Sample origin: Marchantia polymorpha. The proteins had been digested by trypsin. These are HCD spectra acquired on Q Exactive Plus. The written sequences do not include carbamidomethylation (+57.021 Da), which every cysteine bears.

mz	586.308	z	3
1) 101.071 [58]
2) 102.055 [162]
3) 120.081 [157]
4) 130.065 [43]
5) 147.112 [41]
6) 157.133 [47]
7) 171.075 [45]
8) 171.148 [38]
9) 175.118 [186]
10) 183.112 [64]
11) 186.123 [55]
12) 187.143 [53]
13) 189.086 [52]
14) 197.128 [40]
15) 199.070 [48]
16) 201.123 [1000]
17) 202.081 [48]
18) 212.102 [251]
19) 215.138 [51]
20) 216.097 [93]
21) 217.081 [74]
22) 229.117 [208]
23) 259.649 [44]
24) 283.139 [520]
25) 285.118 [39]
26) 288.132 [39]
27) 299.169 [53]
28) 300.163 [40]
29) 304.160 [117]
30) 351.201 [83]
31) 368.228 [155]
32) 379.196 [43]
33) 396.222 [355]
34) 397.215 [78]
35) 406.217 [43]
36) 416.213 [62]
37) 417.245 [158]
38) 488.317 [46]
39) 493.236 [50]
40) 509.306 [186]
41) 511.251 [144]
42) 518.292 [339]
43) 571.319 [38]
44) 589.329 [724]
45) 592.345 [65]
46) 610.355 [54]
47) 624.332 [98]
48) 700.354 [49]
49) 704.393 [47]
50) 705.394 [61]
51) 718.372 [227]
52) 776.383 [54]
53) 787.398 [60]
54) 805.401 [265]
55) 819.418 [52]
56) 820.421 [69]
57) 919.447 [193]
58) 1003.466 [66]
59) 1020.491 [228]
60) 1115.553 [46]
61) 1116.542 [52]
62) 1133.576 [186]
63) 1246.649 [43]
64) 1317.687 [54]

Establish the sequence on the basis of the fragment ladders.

Charge 3+ and m/z 586.308 put the neutral mass of the precursor at 1755.902 Da.

From a start of water plus a proton (19.018), the y ions read from the C-terminal end:
y1 175.118: +156.100 = R
y2 304.160: +129.042 = E
y3 417.245: +113.085 = L/I
y4 518.292: +101.047 = T
y5 589.329: +71.037 = A
y6 718.372: +129.043 = E
y7 805.401: +87.029 = S
y8 919.447: +114.046 = N
y9 1020.491: +101.044 = T
y10 1133.576: +113.085 = L/I
y11 1246.649: +113.073 = L/I
y12 1317.687: +71.038 = A
Step from the final y ion to the whole peptide (MH+): 439.22 = an unassigned stretch

b series, read from the N-terminus, beginning at a proton (1.007):
b2 229.117: +228.110 = a gap, perhaps D + L/I, or E + V, or M + P
b 511.251: +282.134 = an unassigned stretch
b 624.332: +113.081 = L/I

The complement of y 1317.687 lies 211.11 from b 229.117: a gap, perhaps N + P

Reading, N- to C-terminus: <gap 228.110><gap 211.11>ALLTNSEATLER (unresolved stretches are given as masses). L stands for leucine or isoleucine, which have the same mass.

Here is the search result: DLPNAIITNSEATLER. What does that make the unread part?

228.110 Da is DL, whose residues add up to 228.111.
211.11 Da is PN, whose residues add up to 211.096.
The whole peptide comes to 1755.900 Da, against 1755.902 measured.

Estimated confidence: 0.99
Peak assignments:
102.055 → immonium E
175.118 → y1
187.143 → int(IT-CO)
189.086 → int(SE-CO)
197.128 → int(IT-H2O)
199.070 → int(SE-H2O)
201.123 → a2
202.081 → int(NS)
212.102 → int(PN)
215.138 → int(IT)
216.097 → int(TN)
217.081 → int(SE)
229.117 → b2
259.649 → y4^2
283.139 → int(PNA)
299.169 → int(NAI)
304.160 → y2
396.222 → int(LPNA)
416.213 → int(ITNS)
417.245 → y3
493.236 → b5-H2O
509.306 → int(PNAII)
511.251 → b5
518.292 → y4
571.319 → y5-H2O
589.329 → y5
610.355 → int(PNAIIT)
624.332 → b6
700.354 → y6-H2O
718.372 → y6
787.398 → y7-H2O
805.401 → y7
919.447 → y8
1003.466 → y9-NH3
1020.491 → y9
1115.553 → y10-H2O
1116.542 → y10-NH3
1133.576 → y10
1246.649 → y11
1317.687 → y12